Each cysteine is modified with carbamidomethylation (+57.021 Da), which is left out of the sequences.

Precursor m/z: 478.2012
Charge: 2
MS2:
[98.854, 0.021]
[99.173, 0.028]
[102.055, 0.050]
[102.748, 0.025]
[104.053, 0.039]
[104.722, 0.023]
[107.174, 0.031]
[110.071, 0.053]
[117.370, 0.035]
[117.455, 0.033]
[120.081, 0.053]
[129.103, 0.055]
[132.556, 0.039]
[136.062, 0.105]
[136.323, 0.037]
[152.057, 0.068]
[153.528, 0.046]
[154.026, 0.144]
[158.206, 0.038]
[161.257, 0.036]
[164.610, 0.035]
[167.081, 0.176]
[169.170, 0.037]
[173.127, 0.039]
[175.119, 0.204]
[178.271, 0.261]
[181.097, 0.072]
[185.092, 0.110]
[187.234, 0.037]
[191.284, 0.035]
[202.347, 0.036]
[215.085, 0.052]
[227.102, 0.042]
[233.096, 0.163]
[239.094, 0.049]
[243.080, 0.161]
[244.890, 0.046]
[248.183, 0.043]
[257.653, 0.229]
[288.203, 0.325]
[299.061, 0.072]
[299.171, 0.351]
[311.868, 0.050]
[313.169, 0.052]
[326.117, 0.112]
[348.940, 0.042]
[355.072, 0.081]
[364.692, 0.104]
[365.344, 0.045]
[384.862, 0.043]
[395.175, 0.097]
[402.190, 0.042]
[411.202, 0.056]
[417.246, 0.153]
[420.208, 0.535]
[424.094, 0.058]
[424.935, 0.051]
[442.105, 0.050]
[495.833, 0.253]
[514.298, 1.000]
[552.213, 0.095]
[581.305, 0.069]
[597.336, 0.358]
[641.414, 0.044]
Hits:
1) EMT(ph)PEIR 99%
Modifications: phosphorylation on T3 | Calculated monoisotopic mass: 954.3882 Da | Intensity explained: 47%
Peak annotations: y1+ = 175.119, y2+ = 288.203, y3+ = 417.246, y4+ = 514.298, y4++ = 257.653, b3+ = 442.105, y5-H3PO4+ = 597.336, y5-H3PO4++ = 299.171, y6-H3PO4++ = 364.692, b2-H2O+ = 243.080, b3-H2O+ = 424.094, a1+ = 102.055, a2+ = 233.096, int PE = 227.102, immonium M = 104.053

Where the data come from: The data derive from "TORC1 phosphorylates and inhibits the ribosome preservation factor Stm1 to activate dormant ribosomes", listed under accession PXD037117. Organisms in this study: Saccharomyces cerevisiae and Homo sapiens. Recorded for this sample: extract: phosphopeptides (Fe(III)-IMAC enrichment). Instrument = Orbitrap Fusion Lumos.